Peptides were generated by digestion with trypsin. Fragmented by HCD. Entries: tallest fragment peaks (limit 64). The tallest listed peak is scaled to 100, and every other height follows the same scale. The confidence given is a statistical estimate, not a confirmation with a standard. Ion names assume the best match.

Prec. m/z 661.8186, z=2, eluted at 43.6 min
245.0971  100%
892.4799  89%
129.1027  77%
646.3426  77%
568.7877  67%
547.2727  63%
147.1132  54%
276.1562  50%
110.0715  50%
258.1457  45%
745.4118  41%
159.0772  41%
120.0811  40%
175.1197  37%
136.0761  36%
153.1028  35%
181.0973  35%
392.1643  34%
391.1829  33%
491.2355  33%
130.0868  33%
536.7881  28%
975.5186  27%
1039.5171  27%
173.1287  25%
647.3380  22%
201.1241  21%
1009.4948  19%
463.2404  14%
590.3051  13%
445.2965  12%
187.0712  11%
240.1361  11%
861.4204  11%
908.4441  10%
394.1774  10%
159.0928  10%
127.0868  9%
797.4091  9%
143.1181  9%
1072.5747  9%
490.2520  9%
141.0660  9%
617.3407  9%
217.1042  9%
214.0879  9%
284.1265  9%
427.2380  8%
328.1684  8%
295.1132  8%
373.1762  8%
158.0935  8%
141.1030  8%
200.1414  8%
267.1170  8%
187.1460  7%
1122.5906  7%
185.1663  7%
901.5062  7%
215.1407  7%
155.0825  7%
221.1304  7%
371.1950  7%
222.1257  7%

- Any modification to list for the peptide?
  Yes, it has oxidation on M4 and deamidation on N10.

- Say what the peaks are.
  y1 147.1132, y2 276.1562, y3 391.1829, y4 490.2520, y5 547.2727, y6 646.3426, y7 745.4118, y8 892.4799, y9 1039.5171, y10²⁺ 568.7877, b2 187.0712, b3 284.1265, y1-H2O 129.1027, y1-NH3 130.0868, y2-H2O 258.1457, y3-H2O 373.1762, y9-CH4SO 975.5186, y10-CH4SO 1072.5747, y10-CH4SO²⁺ 536.7881, a2 159.0772, PM(ox) internal 245.0971, M(ox)F-CO internal 267.1170, M(ox)F internal 295.1132, VGVN(deam) internal 371.1950, PM(ox)F internal 392.1643, M(ox)FV internal 394.1774, PM(ox)FV internal 491.2355, PM(ox)FVV internal 590.3051, Imm-F 120.0811

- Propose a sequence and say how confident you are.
  DAPM(ox)FVVGVN(deam)EK (99%)

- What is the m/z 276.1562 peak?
  m/z 276.1562, ion y2, the last 2 residues (EK), charge 1+.

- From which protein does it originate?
  Glyceraldehyde 3-phosphate dehydrogenase NAD(P) binding domain-containing protein (CFC21_111145, A0A9R1MPC7), residues 224 to 235 (not unique: other genes encoding it, 5).

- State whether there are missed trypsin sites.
  Zero missed sites.

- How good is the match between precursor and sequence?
  Calculated m/z 661.8185 implies an error of +0.2 ppm.